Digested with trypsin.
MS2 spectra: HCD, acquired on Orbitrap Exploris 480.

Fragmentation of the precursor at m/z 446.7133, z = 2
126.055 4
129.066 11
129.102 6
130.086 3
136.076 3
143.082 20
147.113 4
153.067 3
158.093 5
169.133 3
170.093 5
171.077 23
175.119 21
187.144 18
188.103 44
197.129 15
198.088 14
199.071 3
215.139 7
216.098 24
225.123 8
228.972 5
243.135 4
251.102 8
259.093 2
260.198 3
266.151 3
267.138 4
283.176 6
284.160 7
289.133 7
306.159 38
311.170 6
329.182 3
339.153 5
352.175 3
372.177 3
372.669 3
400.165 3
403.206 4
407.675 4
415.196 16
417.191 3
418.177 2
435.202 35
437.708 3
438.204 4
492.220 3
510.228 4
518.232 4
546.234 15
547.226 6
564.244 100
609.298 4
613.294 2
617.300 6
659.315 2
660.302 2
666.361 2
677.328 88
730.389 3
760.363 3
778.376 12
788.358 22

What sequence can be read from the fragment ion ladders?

A neutral mass of 891.412 Da follows from the precursor at m/z 446.7133 with charge 2+.

Reading the y ions from the C-terminus, with water plus a proton (19.018) as the start:
y1 175.119: +156.101 = R
y2 306.159: +131.040 = M
y3 435.202: +129.043 = E
y4 564.244: +129.042 = E
y5 677.328: +113.084 = L/I
y6 778.376: +101.048 = T
The gap from the last y ion to the whole peptide (MH+) is 114.04, which corresponds to N

b series, N-terminal end first, starting from the mass of a proton (1.007):
b2 216.098: +215.091 = possibly N + T, or Q + S
b3 329.182: +113.084 = L/I

The peptide that matches is NTLEEMR, with a calculated mass of 891.412 Da. The masses do not tell L from I, so that choice is not read from the ladders.

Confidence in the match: 0.99
Fragment matches: 175.119 y1 +R, 306.159 y2 +M, 435.202 y3 +E, 564.244 y4 +E, 677.328 y5 +L, 778.376 y6 +T, 216.098 b2 +NT, 329.182 b3 +L, 158.093 y1-17, 289.133 y2-17, 417.191 y3-18, 418.177 y3-17, 546.234 y4-18, 659.315 y5-18, 660.302 y5-17, 760.363 y6-18, 198.088 b2-18, 199.071 b2-17, 311.170 b3-18, 188.103 a2, 437.708 precursor-18^2+, 438.204 precursor-17^2+, 187.144 int TL-28, 197.129 int TL-18, 215.139 int TL, 225.123 int LE-18, 243.135 int LE, 259.093 int EE, 372.177 int LEE